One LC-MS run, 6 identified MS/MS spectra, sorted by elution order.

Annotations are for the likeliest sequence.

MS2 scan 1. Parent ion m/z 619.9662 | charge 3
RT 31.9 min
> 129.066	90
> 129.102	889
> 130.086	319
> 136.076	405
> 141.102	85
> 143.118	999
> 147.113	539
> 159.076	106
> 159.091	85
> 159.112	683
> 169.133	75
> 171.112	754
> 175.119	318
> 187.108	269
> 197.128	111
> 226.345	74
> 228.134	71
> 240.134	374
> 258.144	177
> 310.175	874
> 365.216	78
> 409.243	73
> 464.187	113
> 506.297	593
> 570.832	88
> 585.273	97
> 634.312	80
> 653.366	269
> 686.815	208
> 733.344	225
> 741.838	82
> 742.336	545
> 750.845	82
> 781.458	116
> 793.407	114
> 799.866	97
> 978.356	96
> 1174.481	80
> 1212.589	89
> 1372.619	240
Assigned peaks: y1 at 147.113, y2 at 310.175, y3 at 409.243, y4 at 506.297, y5 at 653.366, y6 at 781.458, y10 at 1212.589, y11 at 1372.619, y11^2 at 686.815, y12^2 at 750.845, b2 at 171.112, b3 at 258.144, y1-H2O at 129.102, y1-NH3 at 130.086, y12-H2O^2 at 741.838, y12-NH3^2 at 742.336, b3-H2O at 240.134, a2 at 143.118, AS internal at 159.076, SV-CO internal at 159.112, PV-CO internal at 169.133, SV internal at 187.108, PV internal at 197.128, VQ internal at 228.134, Y immonium at 136.076
Peptide candidates:
1) VASVQC(+57.02)DNSDKFPVYK as its M+1 isotope, very likely, 90%
Modifications: carbamidomethylation on C6 | Formula: C81H125N21O27S

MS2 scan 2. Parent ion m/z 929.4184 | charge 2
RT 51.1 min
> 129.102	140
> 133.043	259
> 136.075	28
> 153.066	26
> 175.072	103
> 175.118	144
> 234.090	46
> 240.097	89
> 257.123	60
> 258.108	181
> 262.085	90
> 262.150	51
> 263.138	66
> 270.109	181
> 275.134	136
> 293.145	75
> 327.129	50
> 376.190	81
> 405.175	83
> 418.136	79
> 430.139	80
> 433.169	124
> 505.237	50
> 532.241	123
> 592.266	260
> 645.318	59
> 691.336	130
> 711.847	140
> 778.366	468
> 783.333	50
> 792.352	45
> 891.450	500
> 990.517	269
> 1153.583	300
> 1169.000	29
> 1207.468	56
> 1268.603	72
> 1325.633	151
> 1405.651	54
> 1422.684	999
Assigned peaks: y1 at 175.118, y2 at 262.150, y3 at 376.190, y4 at 505.237, y5 at 592.266, y6 at 691.336, y7 at 778.366, y8 at 891.450, y9 at 990.517, y10 at 1153.583, y11 at 1268.603, y12 at 1325.633, y13 at 1422.684, y13^2 at 711.847, b2 at 175.072, y13-NH3 at 1405.651, b3-H2O at 258.108, b4-H2O at 418.136, TC(+57.02)-CO internal at 234.090, TC(+57.02) internal at 262.085, YV internal at 263.138, PGD internal at 270.109, C(+57.02)PGD internal at 430.139, PGDY internal at 433.169, PGDYV internal at 532.241, PGDYVL internal at 645.318, C(cam) immonium at 133.043, Y immonium at 136.075
Peptide candidates:
1) SSTC(+57.02)PGDYVLSVSENSR, near certain, 99%
Modifications: carbamidomethylation on C4 | Formula: C75H120N22O31S

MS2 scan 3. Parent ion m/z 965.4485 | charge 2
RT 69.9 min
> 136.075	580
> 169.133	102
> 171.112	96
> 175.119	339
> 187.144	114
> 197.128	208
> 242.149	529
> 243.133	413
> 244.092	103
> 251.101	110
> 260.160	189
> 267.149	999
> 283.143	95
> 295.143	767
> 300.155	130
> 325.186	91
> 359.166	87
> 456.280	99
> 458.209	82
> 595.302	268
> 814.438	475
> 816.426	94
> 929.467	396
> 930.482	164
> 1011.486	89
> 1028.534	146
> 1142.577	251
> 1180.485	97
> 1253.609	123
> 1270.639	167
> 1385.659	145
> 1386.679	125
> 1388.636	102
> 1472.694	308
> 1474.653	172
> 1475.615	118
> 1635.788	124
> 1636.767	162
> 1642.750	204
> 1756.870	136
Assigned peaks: y2 at 260.160, y4 at 456.280, y7 at 814.438, y8 at 929.467, y9 at 1028.534, y10 at 1142.577, y11 at 1270.639, y12 at 1385.659, y13 at 1472.694, b2 at 295.143, b3 at 458.209, y2-H2O at 242.149, y2-NH3 at 243.133, y11-NH3 at 1253.609, a2 at 267.149, PV-CO internal at 169.133, PV internal at 197.128, DQ internal at 244.092, YS internal at 251.101, PVQ internal at 325.186, DSR internal at 359.166, Y immonium at 136.075
Peptide candidates:
1) FFYSDQNVDSRDPVQL, near certain, 99%
Modifications: none | Formula: C86H124N22O29

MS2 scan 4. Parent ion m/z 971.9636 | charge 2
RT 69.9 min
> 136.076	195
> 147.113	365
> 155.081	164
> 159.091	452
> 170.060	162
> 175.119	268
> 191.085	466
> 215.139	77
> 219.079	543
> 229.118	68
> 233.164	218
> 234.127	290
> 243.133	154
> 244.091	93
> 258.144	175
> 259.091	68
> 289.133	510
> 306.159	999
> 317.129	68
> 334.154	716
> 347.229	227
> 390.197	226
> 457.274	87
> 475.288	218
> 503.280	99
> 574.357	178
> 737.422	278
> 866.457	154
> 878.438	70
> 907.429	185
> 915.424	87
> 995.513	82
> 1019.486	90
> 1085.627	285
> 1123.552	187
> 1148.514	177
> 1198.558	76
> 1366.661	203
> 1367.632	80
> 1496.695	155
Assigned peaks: y1 at 147.113, y3 at 347.229, y4 at 475.288, y5 at 574.357, y6 at 737.422, y7 at 866.457, y9 at 1123.552, y11 at 1366.661, y14^2 at 878.438, b2 at 334.154, y4-H2O at 457.274, a2 at 306.159, IE-CO internal at 215.139, IE internal at 243.133, EN internal at 244.091, EE internal at 259.091, Y immonium at 136.076, W immonium at 159.091
Peptide candidates:
1) WFIENEEQEYVQTVK as its M+1 isotope, very likely, 90%
Modifications: none | Formula: C89H128N20O29

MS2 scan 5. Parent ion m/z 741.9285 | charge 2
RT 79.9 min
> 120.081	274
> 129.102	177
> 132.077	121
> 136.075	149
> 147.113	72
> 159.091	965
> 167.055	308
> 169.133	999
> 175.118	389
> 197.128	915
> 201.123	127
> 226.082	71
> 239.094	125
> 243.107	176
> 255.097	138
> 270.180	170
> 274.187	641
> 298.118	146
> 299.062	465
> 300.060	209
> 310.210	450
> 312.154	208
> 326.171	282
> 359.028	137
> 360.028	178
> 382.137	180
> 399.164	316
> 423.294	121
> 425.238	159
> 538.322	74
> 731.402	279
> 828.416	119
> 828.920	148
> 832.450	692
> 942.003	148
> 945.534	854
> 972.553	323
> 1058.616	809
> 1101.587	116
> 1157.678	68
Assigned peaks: y1 at 175.118, y2 at 274.187, y6 at 731.402, y7 at 832.450, y8 at 945.534, y9 at 1058.616, y10 at 1157.678, b3 at 326.171, b4 at 425.238, b5 at 538.322, a2 at 201.123, PVI internal at 310.210, DPV internal at 312.154, PVIL internal at 423.294
Peptide candidates:
1) LDPVILTTIQDVR, near certain, 99%
Modifications: none | Formula: C66H115N17O21

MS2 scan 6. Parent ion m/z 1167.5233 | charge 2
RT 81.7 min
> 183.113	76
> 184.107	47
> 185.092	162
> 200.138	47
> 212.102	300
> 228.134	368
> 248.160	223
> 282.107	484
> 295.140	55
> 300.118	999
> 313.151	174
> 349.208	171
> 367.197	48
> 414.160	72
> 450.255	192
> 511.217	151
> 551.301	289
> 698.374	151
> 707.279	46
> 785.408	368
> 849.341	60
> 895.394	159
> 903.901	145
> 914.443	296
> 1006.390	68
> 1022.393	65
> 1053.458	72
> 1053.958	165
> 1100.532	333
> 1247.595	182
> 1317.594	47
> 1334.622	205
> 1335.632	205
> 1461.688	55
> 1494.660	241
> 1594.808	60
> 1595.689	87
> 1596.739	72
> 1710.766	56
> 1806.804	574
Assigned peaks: y2 at 248.160, y3 at 349.208, y4 at 450.255, y5 at 551.301, y6 at 698.374, y7 at 785.408, y8 at 914.443, y9 at 1100.532, y10 at 1247.595, y11 at 1334.622, y12 at 1494.660, y13 at 1595.689, y15 at 1806.804, y15^2 at 903.901, y18^2 at 1053.458, b2 at 228.134, y11-NH3 at 1317.594, y15-NH3^2 at 895.394, a2 at 200.138, NP-CO internal at 184.107, PS internal at 185.092, NP internal at 212.102, PSD-H2O internal at 282.107, PNT-H2O internal at 295.140, PSD internal at 300.118, PNT internal at 313.151, NPSD internal at 414.160, PSDPN internal at 511.217, PNTC(+57.02)SF internal at 707.279, y18^2+i at 1053.958, y11+i at 1335.632
Peptide candidates:
1) LNPSDPNTC(+57.02)SFWESFTTTTK as its M+1 isotope, very likely, 90%
Modifications: carbamidomethylation on C9 | Formula: C102H149N25O36S

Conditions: Derived from Homo sapiens. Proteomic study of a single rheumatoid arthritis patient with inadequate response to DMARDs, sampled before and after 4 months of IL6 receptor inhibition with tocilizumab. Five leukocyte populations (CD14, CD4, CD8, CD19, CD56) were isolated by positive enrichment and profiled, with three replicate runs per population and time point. Fragmentation was done with HCD.